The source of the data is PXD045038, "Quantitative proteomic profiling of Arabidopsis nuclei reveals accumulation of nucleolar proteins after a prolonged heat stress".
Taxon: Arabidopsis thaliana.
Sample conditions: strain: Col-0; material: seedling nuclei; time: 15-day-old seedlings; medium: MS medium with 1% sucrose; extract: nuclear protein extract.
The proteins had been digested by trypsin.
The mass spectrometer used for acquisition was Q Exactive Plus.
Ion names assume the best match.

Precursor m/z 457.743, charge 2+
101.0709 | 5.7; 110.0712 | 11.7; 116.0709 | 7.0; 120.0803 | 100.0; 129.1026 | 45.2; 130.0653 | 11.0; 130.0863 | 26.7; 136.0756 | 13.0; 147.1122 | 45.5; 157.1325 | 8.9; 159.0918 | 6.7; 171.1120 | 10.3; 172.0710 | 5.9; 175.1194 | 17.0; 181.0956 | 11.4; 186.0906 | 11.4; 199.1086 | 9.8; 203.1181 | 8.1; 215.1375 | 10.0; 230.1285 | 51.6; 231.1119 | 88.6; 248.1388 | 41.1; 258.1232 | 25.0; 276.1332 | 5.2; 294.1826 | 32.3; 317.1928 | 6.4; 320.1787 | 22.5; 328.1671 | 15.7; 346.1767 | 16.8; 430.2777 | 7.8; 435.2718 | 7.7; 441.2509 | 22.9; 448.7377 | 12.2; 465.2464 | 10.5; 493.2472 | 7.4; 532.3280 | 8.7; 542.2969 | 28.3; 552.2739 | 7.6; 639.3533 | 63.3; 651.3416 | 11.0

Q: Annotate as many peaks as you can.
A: 120.0803: imm F | 639.3533: y5 | 147.1122: y1 | 129.1026: y1-H2O | 248.1388: a2 | 294.1826: y2 | 542.2969: y4 | 130.0863: y1-NH3 | 258.1232: b2-H2O | 441.2509: y3 | 320.1787: y5++ | 346.1767: int(FPT) | 328.1671: int(FPT-H2O) | 448.7377: parent-H2O++ | 181.0956: int(PT-H2O) | 171.1120: int(PT-CO) | 199.1086: int(PT) | 493.2472: int(FPTF) | 101.0709: a1 | 276.1332: b2

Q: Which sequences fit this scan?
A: QFPTFFK
Reliability: confident, 99%

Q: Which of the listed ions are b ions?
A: b2.

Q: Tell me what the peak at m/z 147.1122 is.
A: m/z 147.1122 is labelled y1, which refers to the last residue (K), charge 1+.

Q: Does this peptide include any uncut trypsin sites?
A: None.